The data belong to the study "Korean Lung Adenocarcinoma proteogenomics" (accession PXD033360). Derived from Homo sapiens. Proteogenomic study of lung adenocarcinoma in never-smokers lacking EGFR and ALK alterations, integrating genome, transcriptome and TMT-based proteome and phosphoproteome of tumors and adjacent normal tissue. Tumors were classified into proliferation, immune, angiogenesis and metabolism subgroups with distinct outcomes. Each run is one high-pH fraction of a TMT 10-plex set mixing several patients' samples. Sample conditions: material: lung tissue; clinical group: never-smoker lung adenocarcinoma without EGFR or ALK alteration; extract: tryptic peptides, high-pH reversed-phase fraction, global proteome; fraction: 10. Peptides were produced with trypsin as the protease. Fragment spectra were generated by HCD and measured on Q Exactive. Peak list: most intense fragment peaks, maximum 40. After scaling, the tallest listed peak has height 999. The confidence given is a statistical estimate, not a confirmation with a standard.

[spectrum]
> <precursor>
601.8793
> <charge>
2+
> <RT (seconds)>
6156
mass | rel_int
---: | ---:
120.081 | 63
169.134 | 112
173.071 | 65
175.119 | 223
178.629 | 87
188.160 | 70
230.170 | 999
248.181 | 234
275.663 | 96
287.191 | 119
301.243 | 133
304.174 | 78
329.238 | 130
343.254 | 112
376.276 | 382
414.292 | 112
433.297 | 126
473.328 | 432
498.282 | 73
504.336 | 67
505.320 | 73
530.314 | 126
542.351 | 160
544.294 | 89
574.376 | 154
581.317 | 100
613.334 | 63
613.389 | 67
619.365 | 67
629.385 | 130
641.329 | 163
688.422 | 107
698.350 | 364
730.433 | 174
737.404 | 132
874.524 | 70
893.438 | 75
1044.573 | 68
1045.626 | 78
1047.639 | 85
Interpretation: (+229.16)-VNSVTPK(+229.16)
Confidence in the match: very strong
Chemical formula: C48[13C]8H97N11[15N]2O15; Theoretical neutral mass: 1201.7436 Da; Precursor mass error: +0.4 ppm; Matched intensity: 45%; Bonds covered: 5 of 6; Protein match: Zinc finger protein 280C (ZNF280C, Q8ND82); Position in protein: 181-187; Organism: Homo sapiens; Stretches of unproven order: N2-S3
Fragment ions: 376.276 is y1; 473.328 is y2; 574.376 is y3; 874.524 is y6; 329.238 is b1; 530.314 is b3; 629.385 is b4; 730.433 is b5; 301.243 is a1; 230.170 is tag ion